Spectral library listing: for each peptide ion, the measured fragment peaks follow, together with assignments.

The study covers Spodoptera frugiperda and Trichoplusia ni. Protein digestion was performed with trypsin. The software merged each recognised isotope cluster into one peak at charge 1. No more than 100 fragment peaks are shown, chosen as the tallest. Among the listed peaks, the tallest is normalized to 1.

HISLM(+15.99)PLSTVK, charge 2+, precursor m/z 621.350
110.07 [1.000] "immonium H"
120.08 [0.478]
129.07 [0.079]
129.10 [0.362] "y1-H2O"
130.09 [0.241] "y1-NH3"
133.04 [0.084]
133.06 [0.242]
136.08 [0.357]
138.07 [0.057]
145.10 [0.041]
146.06 [0.083]
147.11 [0.344] "y1"
157.06 [0.045]
158.09 [0.083]
171.08 [0.062]
173.13 [0.071]
174.06 [0.257]
175.12 [0.430]
178.13 [0.114]
183.06 [0.080]
183.15 [0.081]
185.06 [0.057]
185.09 [0.041]
187.07 [0.042]
187.14 [0.119]
191.12 [0.051]
197.13 [0.067]
198.09 [0.044]
199.07 [0.080]
201.12 [0.122]
202.05 [0.215]
208.11 [0.061]
209.11 [0.078]
211.14 [0.041]
215.14 [0.158]
216.10 [0.047]
219.11 [0.052]
223.16 [0.699] "a2"
226.12 [0.050]
229.10 [0.077]
229.12 [0.062]
230.08 [0.096]
233.17 [0.155]
242.08 [0.065]
243.11 [0.069]
244.09 [0.057]
246.15 [0.082]
246.18 [0.053] "y2"
251.15 [0.369] "b2"
262.14 [0.097]
276.13 [0.116]
288.20 [0.069]
298.14 [0.118]
299.65 [0.062] "b5++"
306.66 [0.051]
320.13 [0.048]
321.16 [0.042]
338.18 [0.102] "b3"
348.12 [0.042]
349.17 [0.060]
371.12 [0.079]
381.22 [0.061]
391.20 [0.067]
409.22 [0.053]
423.18 [0.055]
434.26 [0.068] "y4"
439.23 [0.134] "b8-H2O++"
480.26 [0.103]
490.26 [0.096]
552.32 [0.183]
563.31 [0.042]
589.34 [0.067]
595.28 [0.159]
598.30 [0.130] "b5"
607.28 [0.062]
628.34 [0.065]
629.35 [0.094]
644.40 [0.153] "y6"
649.33 [0.064]
664.31 [0.066]
667.34 [0.117]
676.36 [0.283]
689.34 [0.064]
727.44 [0.043] "y7-CH4SO"
768.39 [0.125]
772.34 [0.041]
775.43 [0.097]
792.39 [0.049]
804.37 [0.043]
866.37 [0.057]
879.42 [0.059]
883.37 [0.234]
896.45 [0.085]
927.55 [0.231] "y9-CH4SO"
991.55 [0.051] "y9"
996.46 [0.073]
1040.65 [0.060]
1153.45 [0.390]
1223.63 [0.091]
1242.66 [0.043]
Confidence: 99%

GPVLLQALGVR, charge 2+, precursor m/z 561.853
110.07 [0.083]
112.09 [0.016] "immonium R-NH3"
115.09 [0.018]
116.07 [0.014]
120.08 [0.120]
127.09 [0.546] "a2"
129.10 [0.070] "GV-CO internal"
130.09 [0.033]
136.08 [0.070]
141.10 [0.031]
147.11 [0.046]
155.08 [0.981] "b2"
157.10 [0.015] "GV internal"
157.13 [0.027] "AL-CO internal"
158.09 [0.050] "y1-NH3"
159.08 [0.015]
169.10 [0.026]
169.13 [0.191] "PV-CO internal"
172.11 [0.014] "QA-CO internal"
173.13 [0.066]
175.09 [0.018]
175.12 [0.284] "y1"
183.06 [0.020]
183.15 [0.018]
185.07 [0.018]
185.09 [0.016]
185.13 [0.025] "AL internal"
185.17 [0.027] "VL-CO internal"
186.12 [0.022]
187.11 [0.129]
187.14 [0.016]
195.15 [0.016]
197.13 [0.101] "PV internal"
199.18 [0.070] "LL-CO internal"
200.10 [0.022] "QA internal"
201.12 [0.129]
211.14 [0.020]
213.16 [0.028] "VL internal"
214.15 [0.024] "LQ-CO internal"
215.14 [0.089]
216.10 [0.018]
217.13 [0.085]
221.13 [0.085]
223.14 [0.047]
226.16 [0.234] "a3"
227.18 [0.027] "LL internal"
233.16 [0.017]
236.14 [0.074] "b3-H2O"
242.15 [0.046] "LQ internal"
243.13 [0.055]
245.13 [0.071]
249.12 [0.014]
254.15 [0.586] "b3"
263.14 [0.382]
268.17 [0.071]
296.16 [0.023]
310.21 [0.047] "PVL internal"
313.18 [0.134] "LQA internal"
322.21 [0.134]
331.21 [0.137] "y3"
337.19 [0.021]
339.24 [0.243] "a4"
353.18 [0.017]
355.23 [0.029] "LLQ internal"
365.18 [0.019]
367.20 [0.019]
367.23 [0.161] "b4"
379.21 [0.030]
407.30 [0.029]
417.25 [0.017]
425.22 [0.016]
426.27 [0.024] "LLQA internal"
427.27 [0.045] "y4-NH3"
431.19 [0.014]
433.24 [0.016]
435.30 [0.039]
444.29 [0.123] "y4"
452.32 [0.060] "a5"
480.32 [0.025] "b5"
498.30 [0.016] "y5-NH3"
502.23 [0.014]
515.33 [0.292] "y5"
544.27 [0.019]
554.30 [0.034]
608.36 [0.015]
625.38 [0.048]
626.36 [0.108] "y6-NH3"
643.39 [0.700] "y6"
701.37 [0.029]
721.43 [0.019]
733.42 [0.015]
739.45 [0.022] "y7-NH3"
756.47 [1.000] "y7"
761.42 [0.031]
814.46 [0.017]
852.53 [0.027] "y8-NH3"
857.46 [0.017]
869.56 [0.837] "y8"
908.48 [0.061]
968.63 [0.243] "y9"
Confidence: 99%